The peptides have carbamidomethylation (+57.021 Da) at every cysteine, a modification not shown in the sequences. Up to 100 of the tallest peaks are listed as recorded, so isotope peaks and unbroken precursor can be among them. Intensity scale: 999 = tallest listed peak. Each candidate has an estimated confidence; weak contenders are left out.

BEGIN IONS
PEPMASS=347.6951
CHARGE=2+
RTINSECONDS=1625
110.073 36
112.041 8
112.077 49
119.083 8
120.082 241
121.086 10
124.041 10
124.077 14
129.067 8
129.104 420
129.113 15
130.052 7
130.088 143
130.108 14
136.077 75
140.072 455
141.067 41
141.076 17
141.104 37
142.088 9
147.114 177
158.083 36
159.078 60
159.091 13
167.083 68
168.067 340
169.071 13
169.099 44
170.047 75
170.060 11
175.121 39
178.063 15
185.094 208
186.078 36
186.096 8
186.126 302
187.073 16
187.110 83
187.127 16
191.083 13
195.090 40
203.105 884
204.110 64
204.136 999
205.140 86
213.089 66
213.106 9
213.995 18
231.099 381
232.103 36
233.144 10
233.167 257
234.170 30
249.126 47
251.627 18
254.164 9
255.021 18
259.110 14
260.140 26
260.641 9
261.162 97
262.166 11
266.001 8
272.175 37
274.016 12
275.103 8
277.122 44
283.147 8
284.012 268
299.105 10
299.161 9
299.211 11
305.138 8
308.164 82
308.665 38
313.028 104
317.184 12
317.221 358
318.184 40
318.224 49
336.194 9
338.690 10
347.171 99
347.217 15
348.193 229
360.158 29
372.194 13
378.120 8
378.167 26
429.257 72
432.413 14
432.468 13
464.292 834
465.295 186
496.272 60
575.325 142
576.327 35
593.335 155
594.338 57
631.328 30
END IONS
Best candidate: TEFLGK [99%]
Mods: none; Elemental formula: C32H51N7O10; Theoretical neutral mass: 693.3697 Da; Precursor mass error: +8.5 ppm; Protein's organism: Homo sapiens; Order not fixed by the main ion series: none
Fragment matches:
204.136	y2+
203.105	a2+
464.292	y4+
129.104	y1-H2O+
231.099	b2+
317.221	y3+
186.126	y2-H2O+
233.167	int(FL-CO)
120.082	imm. F
465.295	y4+ 13C
147.114	y1+
593.335	y5+
130.088	y1-NH3+
575.325	y5-H2O+
261.162	int(FL)
205.140	y2+ 13C
187.110	y2-NH3+
213.089	b2-H2O+
204.110	a2+ 13C
594.338	y5+ 13C
318.224	y3+ 13C
249.126	int(EF-CO)
277.122	int(EF)
318.184	int(FLG)
232.103	b2+ 13C
576.327	y5-H2O+ 13C
234.170	int(FL-CO) 13C
360.158	b3-H2O+
378.167	b3+
187.127	y2-H2O+ 13C
259.110	int(EF-H2O)
262.166	int(FL) 13C
299.211	y3-H2O+
338.690	p-H2O++
121.086	imm. F 13C

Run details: The biological source of the sample is Homo sapiens. Digestion protease: trypsin. The fragments were produced by HCD.